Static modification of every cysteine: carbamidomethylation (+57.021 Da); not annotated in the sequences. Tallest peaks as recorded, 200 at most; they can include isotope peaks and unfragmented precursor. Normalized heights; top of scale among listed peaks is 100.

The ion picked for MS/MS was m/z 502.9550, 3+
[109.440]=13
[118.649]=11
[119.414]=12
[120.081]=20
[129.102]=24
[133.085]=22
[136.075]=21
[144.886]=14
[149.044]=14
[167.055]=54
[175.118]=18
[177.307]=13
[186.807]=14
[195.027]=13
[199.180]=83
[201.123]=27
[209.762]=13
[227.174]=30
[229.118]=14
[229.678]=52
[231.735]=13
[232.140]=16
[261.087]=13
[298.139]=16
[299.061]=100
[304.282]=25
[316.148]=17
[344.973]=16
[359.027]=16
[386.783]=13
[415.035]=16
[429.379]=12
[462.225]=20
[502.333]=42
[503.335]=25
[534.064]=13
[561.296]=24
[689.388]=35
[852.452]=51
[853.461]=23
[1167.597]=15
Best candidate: ILIDSIYKVTEGR (prob. 0.99)
PTMs: none | Precursor error: -1.4 ppm | Explained intensity: 37% | Protein: 1-phosphatidylinositol 4,5-bisphosphate phosphodiesterase eta-1 (PLCH1, Q4KWH8) | Organism: Homo sapiens | Precursor neutral mass: 1505.843 Da
Ions assigned:
immonium Y	136.075
y1+	175.118
a2+	199.180
b2+	227.174
y2+	232.140
int IDS-H2O	298.139
int IDS	316.148
y4+	462.225
y5+	561.296
y6+	689.388
y7+	852.452
y7+ iso1	853.461
y10+	1167.597

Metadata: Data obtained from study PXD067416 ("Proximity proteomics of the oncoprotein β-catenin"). Sampled organism(s): Homo sapiens. The digest was prepared with trypsin. Fragmentation by HCD; spectra measured on LTQ Orbitrap Velos.